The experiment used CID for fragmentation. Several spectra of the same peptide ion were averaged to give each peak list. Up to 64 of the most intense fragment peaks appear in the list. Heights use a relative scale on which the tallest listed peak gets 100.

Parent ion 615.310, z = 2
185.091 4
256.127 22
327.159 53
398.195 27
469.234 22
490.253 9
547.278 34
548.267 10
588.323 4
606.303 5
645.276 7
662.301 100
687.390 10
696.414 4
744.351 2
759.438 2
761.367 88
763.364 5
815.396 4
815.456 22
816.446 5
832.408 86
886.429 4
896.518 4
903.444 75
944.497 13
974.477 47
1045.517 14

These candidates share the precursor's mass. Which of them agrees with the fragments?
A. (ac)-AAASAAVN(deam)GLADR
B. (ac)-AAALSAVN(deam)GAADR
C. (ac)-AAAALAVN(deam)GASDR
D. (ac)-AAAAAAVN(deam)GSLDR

D ((ac)-AAAAAAVN(deam)GSLDR). Matched fragment ions of the b and y series: 5 for A, 4 for B, 6 for C and 13 for D.

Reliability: 99%
Peak annotations: y4 = 490.253, y5 = 547.278, y6 = 662.301, y7 = 761.367, y8 = 832.408, y9 = 903.444, y10 = 974.477, y11 = 1045.517, b2 = 185.091, b3 = 256.127, b4 = 327.159, b5 = 398.195, b6 = 469.234, y6-NH3 = 645.276, y7-NH3 = 744.351, y8-NH3 = 815.396, y9-NH3 = 886.429, parent-H2O(2+) = 606.303